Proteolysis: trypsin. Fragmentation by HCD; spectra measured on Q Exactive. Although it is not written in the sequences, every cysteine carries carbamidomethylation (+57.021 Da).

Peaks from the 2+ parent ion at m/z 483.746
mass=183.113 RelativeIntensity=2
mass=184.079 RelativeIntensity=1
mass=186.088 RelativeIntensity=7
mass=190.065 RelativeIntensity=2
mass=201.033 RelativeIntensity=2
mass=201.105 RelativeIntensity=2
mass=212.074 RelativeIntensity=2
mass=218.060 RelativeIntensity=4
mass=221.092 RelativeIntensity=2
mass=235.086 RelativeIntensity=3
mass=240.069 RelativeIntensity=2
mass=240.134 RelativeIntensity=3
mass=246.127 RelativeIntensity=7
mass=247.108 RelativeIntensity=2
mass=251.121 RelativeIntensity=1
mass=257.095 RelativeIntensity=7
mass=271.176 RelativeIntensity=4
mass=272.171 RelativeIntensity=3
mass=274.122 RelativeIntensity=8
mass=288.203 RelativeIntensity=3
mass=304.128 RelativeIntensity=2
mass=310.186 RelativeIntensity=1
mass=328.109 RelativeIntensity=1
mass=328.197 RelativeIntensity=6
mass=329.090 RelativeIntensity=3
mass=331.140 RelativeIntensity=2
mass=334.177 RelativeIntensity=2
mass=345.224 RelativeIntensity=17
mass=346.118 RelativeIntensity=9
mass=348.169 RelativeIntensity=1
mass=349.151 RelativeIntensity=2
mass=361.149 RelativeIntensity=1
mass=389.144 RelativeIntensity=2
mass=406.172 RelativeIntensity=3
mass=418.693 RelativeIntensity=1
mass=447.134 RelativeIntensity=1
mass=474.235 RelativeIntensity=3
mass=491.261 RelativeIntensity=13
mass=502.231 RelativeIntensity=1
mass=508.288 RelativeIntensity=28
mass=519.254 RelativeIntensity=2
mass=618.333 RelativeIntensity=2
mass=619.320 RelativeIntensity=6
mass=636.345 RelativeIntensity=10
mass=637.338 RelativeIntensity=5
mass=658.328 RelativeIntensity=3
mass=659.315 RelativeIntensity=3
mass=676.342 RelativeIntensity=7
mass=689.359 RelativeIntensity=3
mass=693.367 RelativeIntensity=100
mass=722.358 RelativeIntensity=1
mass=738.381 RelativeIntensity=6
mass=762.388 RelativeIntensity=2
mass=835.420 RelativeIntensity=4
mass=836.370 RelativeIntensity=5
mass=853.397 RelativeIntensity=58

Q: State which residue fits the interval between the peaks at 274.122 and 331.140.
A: Difference 57.018, in line with glycine (G) (residue mass 57.021).

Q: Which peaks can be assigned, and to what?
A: int. GQ at 186.088; int. CG-CO at 190.065; int. CG at 218.060; int. YG at 221.092; a2 at 246.127; y2-NH3 at 271.176; b2 at 274.122; y2 at 288.203; y3-NH3 at 328.197; b3 at 331.140; int. YGL at 334.177; y3 at 345.224; int. CGQ at 346.118; int. GQY at 349.151; int. GQYG at 406.172; y7-NH3++ at 418.693; y4-NH3 at 491.261; y4 at 508.288; y5-NH3 at 619.320; y5 at 636.345; y6-NH3 at 676.342; y6 at 693.367; y7-NH3 at 836.370; y7 at 853.397

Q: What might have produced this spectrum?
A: LCGQYGLR
Reliability: firm

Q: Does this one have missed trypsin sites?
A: No, none.

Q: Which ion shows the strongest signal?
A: The peak at m/z 693.367 is y6: the last 6 residues (GQYGLR), charge 1+.

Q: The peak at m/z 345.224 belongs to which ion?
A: The signal at m/z 345.224 is annotated y3: the last 3 residues (GLR), charge 1+.

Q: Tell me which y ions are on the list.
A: y2, y3, y4, y5, y6 and y7.